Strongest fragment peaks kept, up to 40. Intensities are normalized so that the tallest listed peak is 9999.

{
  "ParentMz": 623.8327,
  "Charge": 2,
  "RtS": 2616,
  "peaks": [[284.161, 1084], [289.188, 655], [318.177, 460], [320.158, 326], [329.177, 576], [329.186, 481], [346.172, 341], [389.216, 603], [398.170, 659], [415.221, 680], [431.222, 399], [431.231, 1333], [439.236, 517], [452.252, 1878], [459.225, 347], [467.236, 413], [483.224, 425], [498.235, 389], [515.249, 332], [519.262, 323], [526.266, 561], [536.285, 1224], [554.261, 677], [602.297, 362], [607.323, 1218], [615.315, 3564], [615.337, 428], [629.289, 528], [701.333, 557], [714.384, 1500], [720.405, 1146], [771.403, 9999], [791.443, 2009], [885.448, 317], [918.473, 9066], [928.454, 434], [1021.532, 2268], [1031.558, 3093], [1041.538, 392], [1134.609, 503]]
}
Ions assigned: 289.19: y3, 329.19: b3, 398.17: internal-YYA, 452.25: y4, 459.23: b4-NH3, 483.22: internal-GVYY, 615.32: y5, 714.38: y6, 771.40: y7, 918.47: y8, 1031.56: y9
ID: TNLFGVYYAAK
Certainty: confident
Modified residues: none
Calculated mass: 1245.6394 Da
Share of listed intensity explained: 61%
Backbone bonds with an ion: 7 of 10
Observed mass: 1245.651 Da
Probably mixed in: ILTEALAFANGK, charge 2, m/z 624.36; its peaks: 318.18: y3, 389.22: y4, 536.29: y5, 607.32: y6, 720.41: y7, 791.44: y8, 1021.53: y10

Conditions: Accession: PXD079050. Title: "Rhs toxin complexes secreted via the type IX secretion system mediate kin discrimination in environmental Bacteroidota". The sample comes from Chryseobacterium nematophagum. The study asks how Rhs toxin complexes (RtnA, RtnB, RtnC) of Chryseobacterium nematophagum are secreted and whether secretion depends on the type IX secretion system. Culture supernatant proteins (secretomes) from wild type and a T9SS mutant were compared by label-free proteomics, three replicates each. Conditions of this sample: material: culture supernatant (secreted proteins); time: overnight culture; extract: TCA precipitation. Digested with trypsin. Spectrometer: timsTOF HT.